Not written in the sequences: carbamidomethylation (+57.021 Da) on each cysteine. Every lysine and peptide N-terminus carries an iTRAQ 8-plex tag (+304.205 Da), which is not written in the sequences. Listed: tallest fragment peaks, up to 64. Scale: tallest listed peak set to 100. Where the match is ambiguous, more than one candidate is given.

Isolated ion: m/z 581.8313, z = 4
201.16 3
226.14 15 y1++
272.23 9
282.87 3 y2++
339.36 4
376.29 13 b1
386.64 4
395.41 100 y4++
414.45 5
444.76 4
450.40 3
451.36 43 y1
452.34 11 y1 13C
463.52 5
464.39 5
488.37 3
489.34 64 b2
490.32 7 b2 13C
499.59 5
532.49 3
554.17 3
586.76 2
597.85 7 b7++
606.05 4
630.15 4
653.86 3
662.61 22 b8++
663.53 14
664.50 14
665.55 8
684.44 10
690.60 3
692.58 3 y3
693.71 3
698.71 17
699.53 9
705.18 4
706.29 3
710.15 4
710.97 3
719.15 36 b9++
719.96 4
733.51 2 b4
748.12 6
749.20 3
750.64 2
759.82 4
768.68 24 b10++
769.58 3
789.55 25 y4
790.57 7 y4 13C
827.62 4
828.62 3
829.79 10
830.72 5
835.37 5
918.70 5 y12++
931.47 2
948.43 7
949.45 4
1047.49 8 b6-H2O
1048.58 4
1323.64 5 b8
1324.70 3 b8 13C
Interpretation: ALPFW[Dioxidation]NEEIVPQIK
Conf.: 85%
Other contenders: something else [15%]
Chemical formula: C95[13C]14H170N24[15N]2O29 | Calculated mass: 2323.3037 Da | Matched intensity: 64% | Cleavages seen: 10 of 13 | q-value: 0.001 | From protein: Phosphoglycerate mutase 1 (Pgam1, P25113) | Observed mass: 2323.296 Da | Residues whose order the peaks leave open: P3-F4, W5-E7

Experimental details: The material is from Rattus rattus. The sample: material: INS-1E insulinoma cells; strain: INS-1E. The peptides come from proteins digested with trypsin. Instrument: LTQ Orbitrap Velos; fragmentation: CID. Fragment m/z values are accurate only to about 0.5.